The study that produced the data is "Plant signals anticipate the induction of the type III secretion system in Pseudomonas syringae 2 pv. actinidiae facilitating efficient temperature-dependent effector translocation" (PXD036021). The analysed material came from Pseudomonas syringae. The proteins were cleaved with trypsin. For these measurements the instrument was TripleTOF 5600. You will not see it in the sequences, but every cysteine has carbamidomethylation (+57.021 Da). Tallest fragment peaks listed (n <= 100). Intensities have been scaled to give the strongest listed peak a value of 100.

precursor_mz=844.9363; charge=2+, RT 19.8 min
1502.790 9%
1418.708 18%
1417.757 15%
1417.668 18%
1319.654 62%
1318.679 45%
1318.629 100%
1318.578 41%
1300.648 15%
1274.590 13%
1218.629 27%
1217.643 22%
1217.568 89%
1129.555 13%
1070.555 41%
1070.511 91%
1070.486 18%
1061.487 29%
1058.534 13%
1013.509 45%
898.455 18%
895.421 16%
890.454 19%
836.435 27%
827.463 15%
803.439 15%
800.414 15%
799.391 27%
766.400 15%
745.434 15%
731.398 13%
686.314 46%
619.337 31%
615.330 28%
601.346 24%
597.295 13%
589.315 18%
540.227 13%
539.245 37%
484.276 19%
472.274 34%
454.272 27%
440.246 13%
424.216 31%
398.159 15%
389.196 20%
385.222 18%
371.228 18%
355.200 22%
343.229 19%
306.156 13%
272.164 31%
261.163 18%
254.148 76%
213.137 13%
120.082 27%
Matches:
1) GTLVTFGDVLFDYNK, very strong, 99%
Formula: C79H117N17O24 | Bonds covered: 10 of 14 | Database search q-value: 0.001 | Precursor neutral mass: 1687.858 Da | Order not shown by the fragments: G1-L3, Y13-K15
Ions assigned: 424.216 (y3) | 539.245 (y4) | 686.314 (y5) | 799.391 (y6) | 898.455 (y7) | 1013.509 (y8) | 1070.511 (y9) | 1217.568 (y10) | 1318.629 (y11) | 272.164 (b3) | 371.228 (b4) | 472.274 (b5) | 619.337 (b6) | 890.454 (b9) | 254.148 (b3-18) | 454.272 (b5-18) | 601.346 (b6-18) | 120.082 (imm F)